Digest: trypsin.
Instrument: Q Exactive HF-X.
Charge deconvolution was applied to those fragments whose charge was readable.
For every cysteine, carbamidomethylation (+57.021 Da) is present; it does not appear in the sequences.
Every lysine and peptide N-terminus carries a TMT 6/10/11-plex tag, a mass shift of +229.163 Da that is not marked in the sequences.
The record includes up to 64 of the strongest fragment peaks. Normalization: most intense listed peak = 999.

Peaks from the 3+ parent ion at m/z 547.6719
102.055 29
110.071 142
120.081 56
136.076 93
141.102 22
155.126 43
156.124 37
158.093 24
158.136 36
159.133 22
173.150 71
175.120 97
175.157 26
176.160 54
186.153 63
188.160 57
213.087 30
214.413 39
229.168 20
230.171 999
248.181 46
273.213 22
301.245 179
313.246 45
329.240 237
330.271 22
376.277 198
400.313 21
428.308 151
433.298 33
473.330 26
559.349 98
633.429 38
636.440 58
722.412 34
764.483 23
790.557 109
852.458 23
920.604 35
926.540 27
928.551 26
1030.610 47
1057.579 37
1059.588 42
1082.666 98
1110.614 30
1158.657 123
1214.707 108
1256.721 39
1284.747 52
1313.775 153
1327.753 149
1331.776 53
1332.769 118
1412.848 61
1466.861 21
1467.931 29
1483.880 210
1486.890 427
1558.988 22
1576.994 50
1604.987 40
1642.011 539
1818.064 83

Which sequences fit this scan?
VVMYEGKK 0.99

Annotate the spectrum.
immonium E 102.055, immonium Y 136.076, cleaved tag 230.171, a1 301.245, b1 329.240, y1 376.277, a2 400.313, b2 428.308, b3 559.349, b4 722.412, y3 790.557, y5 1082.666

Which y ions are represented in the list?
y1, y3 and y5.